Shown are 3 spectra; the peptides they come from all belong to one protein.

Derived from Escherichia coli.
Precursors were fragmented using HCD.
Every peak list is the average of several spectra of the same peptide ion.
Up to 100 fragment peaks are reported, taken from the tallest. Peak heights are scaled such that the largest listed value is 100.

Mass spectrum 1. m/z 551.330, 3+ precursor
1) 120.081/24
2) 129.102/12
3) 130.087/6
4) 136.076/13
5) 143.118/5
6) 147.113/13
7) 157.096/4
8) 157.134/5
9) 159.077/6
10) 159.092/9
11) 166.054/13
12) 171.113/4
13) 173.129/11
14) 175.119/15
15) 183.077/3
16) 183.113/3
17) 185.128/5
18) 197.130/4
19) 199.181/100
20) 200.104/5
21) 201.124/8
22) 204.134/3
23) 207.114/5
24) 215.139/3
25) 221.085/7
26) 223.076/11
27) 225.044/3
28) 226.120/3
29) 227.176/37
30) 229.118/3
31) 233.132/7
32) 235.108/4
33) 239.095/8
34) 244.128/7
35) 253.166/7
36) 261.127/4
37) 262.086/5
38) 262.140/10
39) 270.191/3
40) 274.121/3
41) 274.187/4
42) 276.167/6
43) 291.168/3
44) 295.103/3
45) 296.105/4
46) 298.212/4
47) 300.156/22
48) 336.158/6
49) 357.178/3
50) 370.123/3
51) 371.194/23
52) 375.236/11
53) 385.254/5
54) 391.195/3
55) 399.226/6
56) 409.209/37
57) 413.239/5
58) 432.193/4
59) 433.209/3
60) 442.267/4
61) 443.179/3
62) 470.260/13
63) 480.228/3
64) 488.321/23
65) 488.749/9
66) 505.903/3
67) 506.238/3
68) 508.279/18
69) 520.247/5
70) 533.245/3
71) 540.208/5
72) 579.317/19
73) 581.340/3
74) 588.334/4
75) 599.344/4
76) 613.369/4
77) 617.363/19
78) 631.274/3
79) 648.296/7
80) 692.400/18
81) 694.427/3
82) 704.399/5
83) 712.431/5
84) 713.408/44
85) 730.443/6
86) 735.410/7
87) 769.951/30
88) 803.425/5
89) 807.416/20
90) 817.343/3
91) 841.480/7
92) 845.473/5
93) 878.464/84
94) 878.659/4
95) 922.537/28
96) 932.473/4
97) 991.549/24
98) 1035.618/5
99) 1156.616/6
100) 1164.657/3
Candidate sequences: {"ILLRPVDDLELTVR": "99%"}
Peak annotations: 199.181 [a2], 713.408 [y12²⁺], 227.176 [b2], 769.951 [y13²⁺], 922.537 [b8], 488.321 [y4], 617.363 [y5], 175.119 [y1], 375.236 [y3], 1156.616 [y10], 730.443 [y6], 1035.618 [b9], 712.431 [y6-H2O], 704.399 [y12-H2O²⁺], 845.473 [y7], 274.187 [y2], 1164.657 [b10]

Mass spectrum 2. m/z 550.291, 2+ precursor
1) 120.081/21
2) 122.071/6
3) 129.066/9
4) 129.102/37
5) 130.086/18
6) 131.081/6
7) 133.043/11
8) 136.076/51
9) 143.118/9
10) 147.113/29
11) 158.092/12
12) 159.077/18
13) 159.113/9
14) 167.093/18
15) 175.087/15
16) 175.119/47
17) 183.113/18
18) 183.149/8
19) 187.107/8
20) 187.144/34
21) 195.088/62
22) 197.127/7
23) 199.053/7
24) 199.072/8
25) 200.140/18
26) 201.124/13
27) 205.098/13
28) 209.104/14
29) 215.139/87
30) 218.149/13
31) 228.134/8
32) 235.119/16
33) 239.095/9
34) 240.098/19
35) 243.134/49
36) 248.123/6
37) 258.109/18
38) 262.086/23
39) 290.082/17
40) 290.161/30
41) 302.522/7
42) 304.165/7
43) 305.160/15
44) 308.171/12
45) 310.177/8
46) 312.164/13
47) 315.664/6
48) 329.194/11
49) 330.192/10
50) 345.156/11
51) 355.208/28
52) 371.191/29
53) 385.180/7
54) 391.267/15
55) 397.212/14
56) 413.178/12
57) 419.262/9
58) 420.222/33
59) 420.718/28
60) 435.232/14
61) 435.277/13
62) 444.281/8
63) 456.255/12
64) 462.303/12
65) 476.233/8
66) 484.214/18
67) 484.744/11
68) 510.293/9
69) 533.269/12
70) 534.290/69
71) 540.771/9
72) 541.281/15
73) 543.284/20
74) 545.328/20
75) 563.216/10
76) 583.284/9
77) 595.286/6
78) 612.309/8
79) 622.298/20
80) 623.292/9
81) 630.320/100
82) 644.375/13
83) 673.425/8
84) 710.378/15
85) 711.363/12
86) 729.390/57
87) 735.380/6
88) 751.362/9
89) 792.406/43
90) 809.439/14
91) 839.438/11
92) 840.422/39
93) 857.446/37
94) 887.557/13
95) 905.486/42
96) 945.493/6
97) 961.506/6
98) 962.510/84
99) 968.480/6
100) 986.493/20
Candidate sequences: {"IEQVSSTHAK": "99%"}
Peak annotations: 630.320 [y6], 215.139 [a2], 729.390 [y7], 243.134 [b2], 840.422 [y8-NH3], 857.446 [y8], 129.102 [y1-H2O], 420.222 [y8-H2O²⁺], 371.191 [b3], 147.113 [y1], 355.208 [y3], 420.718 [y8-NH3²⁺], 986.493 [y9], 543.284 [y5], 200.140 [y2-H2O], 130.086 [y1-NH3], 541.281 [p-H2O²⁺], 201.124 [y2-NH3], 218.149 [y2], 413.178 [internal SSTH], 456.255 [y4], 484.744 [y9-H2O²⁺], 839.438 [y8-H2O], 612.309 [y6-H2O], 315.664 [y6²⁺], 968.480 [y9-H2O]

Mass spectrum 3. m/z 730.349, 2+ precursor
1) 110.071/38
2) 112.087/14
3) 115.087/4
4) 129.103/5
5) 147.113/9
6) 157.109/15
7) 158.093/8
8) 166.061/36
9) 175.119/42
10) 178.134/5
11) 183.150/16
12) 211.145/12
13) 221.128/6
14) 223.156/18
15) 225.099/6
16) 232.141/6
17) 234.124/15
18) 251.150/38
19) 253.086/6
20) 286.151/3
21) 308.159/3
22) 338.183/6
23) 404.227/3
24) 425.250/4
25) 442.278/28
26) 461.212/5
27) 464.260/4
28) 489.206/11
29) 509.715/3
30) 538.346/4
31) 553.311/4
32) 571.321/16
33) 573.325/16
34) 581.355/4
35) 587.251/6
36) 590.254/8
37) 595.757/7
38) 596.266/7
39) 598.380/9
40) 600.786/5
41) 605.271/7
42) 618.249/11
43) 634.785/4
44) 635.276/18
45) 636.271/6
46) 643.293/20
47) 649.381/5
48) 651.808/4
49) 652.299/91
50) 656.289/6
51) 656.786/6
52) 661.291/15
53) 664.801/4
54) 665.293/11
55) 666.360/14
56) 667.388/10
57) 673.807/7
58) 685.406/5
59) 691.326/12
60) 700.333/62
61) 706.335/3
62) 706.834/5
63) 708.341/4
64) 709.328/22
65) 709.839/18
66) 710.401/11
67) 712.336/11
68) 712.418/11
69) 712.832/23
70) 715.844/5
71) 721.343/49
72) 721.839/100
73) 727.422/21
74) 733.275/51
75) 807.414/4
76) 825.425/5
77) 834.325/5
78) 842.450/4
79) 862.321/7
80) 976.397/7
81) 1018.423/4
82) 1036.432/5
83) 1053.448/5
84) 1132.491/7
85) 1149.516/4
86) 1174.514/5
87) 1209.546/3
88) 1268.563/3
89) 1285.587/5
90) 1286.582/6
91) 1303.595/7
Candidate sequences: {"IHSEEDERPIGR, carrying a sodium ion in place of a proton (+21.982 Da) at an undetermined site": "99%"}
Peak annotations: 721.839 [p-NH3²⁺], 733.275 [b6], 721.343 [p-H2O²⁺], 175.119 [y1], 251.150 [b2], 110.071 [imm(H)], 442.278 [y4], 727.422 [y6], 643.293 [b11²⁺], 223.156 [a2], 183.150 [internal PI-CO], 157.109 [y1-H2O], 112.087 [imm(R-NH3)], 211.145 [internal PI], 710.401 [y6-NH3], 489.206 [b4], 665.293 [y11-NH3²⁺], 618.249 [b5], 598.380 [y5], 158.093 [y1-NH3], 590.254 [a5], 862.321 [b7], 673.807 [y11²⁺], 605.271 [y10²⁺], 338.183 [b3], 232.141 [y2], 225.099 [internal HS], 1286.582 [b11+i], 825.425 [y7-NH3], 1285.587 [b11], 461.212 [a4], 834.325 [a7], 425.250 [y4-NH3], 581.355 [y5-NH3], 664.801 [y11-H2O²⁺], 842.450 [y7], 634.785 [b11-NH3²⁺], 1018.423 [b8], 286.151 [internal ER], 1268.563 [b11-NH3], 509.715 [b8²⁺], 1209.546 [y10]

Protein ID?
DNA-directed RNA polymerase subunit alpha (rpoA, P0A7Z4).

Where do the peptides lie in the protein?
IEQVSSTHAK (16-25), IHSEEDERPIGR (159-170), ILLRPVDDLELTVR (252-265).

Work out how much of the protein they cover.
A total of 36 of 329 residues (11%).